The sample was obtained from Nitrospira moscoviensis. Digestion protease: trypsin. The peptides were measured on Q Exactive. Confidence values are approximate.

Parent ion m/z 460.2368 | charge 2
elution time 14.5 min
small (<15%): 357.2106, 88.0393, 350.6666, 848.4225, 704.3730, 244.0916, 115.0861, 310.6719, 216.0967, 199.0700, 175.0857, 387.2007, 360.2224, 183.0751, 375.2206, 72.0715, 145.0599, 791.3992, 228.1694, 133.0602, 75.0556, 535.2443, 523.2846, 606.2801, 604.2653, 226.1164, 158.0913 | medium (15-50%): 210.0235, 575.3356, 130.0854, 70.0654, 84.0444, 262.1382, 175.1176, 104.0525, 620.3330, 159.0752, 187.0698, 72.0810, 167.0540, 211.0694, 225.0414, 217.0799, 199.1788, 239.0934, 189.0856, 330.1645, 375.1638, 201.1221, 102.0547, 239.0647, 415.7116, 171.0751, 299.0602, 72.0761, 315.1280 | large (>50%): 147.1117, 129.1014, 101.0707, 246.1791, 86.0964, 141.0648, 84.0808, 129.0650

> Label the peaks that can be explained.
147.1117 [y1 +K], 246.1791 [y2 +V], 375.2206 [y3 +E], 575.3356 [y5 +SL], 704.3730 [y6 +E], 791.3992 [y7 +S], 848.4225 [y8 +G], 129.0650 [b2 +AG], 216.0967 [b3 +S], 129.1014 [y1-H2O], 130.0854 [y1-NH3], 228.1694 [y2-H2O], 357.2106 [y3-H2O], 387.2007 [y7-H2O++], 415.7116 [y8-H2O++], 101.0707 [a2], 330.1645 [internal ESL], 72.0810 [Imm-V], 84.0444 [Imm-E-H2O], 84.0808 [Imm-K-NH3], 86.0964 [Imm-L/I], 102.0547 [Imm-E]

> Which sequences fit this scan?
AGSESLEVK
Probability correct: 99%